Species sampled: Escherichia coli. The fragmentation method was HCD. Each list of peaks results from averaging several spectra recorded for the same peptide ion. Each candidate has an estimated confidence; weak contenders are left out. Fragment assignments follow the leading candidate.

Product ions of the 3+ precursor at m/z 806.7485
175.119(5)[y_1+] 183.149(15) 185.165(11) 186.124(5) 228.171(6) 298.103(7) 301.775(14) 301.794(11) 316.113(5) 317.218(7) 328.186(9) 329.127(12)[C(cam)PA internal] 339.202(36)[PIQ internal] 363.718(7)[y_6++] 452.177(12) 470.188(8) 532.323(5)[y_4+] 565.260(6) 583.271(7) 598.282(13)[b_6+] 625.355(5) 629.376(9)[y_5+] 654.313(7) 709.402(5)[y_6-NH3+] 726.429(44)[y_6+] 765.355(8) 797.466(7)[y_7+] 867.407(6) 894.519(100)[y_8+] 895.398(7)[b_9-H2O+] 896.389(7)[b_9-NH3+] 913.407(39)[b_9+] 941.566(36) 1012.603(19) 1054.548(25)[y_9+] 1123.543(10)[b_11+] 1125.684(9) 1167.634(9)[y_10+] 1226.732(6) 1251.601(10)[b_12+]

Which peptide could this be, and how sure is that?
{"VPDTANPSMPIQIC(cam)PAPPPLFR": 0.99}

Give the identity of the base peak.
The ion y_8+ accounts for m/z 894.519: the last 8 residues (PAPPPLFR), charge 1+.